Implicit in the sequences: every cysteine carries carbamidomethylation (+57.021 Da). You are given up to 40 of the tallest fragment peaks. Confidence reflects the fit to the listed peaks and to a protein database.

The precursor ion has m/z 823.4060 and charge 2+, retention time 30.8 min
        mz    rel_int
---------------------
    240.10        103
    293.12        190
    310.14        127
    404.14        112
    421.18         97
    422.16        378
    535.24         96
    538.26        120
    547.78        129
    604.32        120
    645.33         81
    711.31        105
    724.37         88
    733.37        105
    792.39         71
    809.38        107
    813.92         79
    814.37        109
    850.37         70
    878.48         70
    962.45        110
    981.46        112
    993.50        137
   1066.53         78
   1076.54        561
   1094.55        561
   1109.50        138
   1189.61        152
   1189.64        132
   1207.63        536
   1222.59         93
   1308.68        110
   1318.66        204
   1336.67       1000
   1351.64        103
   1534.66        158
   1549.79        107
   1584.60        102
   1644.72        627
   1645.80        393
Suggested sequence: LLTGIHNEDTIEQY
Assignment confidence: 90%
Could also be: nothing close
PTMs: none | Molecular formula: C72H112N18O26 | Mass error: -1.3 ppm | Intensity explained: 61% | Bonds covered: 5 of 13 | From protein: Argininosuccinate synthase (argG, Q8X9M0) | Species: Escherichia coli | Neutral mass: 1644.797 Da | Cleavage: one end was not made by the enzyme
Peak identities: 293.12 [y2-NH3] | 310.14 [y2] | 421.18 [y3-H2O] | 422.16 [y3-NH3] | 535.24 [y4-NH3] | 547.78 [b10++] | 604.32 [b11++] | 878.48 [b8] | 993.50 [b9] | 1076.54 [b10-H2O] | 1094.55 [b10] | 1207.63 [b11] | 1308.68 [a12] | 1318.66 [b12-H2O] | 1336.67 [b12] | 1645.80 [precursor]

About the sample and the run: The study covers Saccharomyces cerevisiae and Escherichia coli str. K-12 substr. W3110. Ball-mill lysis, acetone or methanol/chloroform protein extraction, click-chemistry biotin tagging, enrichment on amino acid-blocked streptavidin beads with DTT elution, FASP tryptic digestion; nanoLC timsTOF Pro in PASEF mode. Conditions of this sample: extract: newly synthesised protein eluate (amino acid-blocked streptavidin beads). Enzymatic digestion was performed using trypsin. Instrument of acquisition: Bruker Daltonics timsTOF series.